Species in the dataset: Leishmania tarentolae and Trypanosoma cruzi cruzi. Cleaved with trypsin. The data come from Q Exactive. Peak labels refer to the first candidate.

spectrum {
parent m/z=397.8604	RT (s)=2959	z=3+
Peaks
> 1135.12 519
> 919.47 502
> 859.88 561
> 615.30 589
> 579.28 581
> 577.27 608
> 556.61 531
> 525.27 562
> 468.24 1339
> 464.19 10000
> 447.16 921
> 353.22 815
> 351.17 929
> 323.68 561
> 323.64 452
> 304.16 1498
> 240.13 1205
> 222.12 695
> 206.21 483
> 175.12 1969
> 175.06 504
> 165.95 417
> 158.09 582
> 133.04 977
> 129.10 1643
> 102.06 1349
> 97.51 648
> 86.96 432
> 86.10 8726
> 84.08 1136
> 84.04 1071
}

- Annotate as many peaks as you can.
  175.12 -> y1 +R, 304.16 -> y2 +E, 464.19 -> y3 +C[Carbamidomethyl], 577.27 -> y4 +I, 615.30 -> b5, 158.09 -> y1-NH3, 447.16 -> y3-NH3, 240.13 -> b2-H2O, 353.22 -> b3-H2O, 468.24 -> b4-H2O, 102.06 -> a1, 84.04 -> imm(E-H2O), 84.08 -> imm(K-NH3), 86.10 -> imm(L/I), 133.04 -> imm(C(cam))

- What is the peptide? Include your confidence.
  EKLDEIC[Carbamidomethyl]ER
Posterior probability: 0.99

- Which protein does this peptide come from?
  Uncharacterized protein (C3747_136g108, A0A2V2W9E3, Trypanosoma cruzi), residues 563 to 571 (not unique: other genes encoding it, 3).

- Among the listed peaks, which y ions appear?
  y1, y2, y3 and y4.

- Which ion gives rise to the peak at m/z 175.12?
  For m/z 175.12, the assignment is y1: the last residue (R), charge 1+.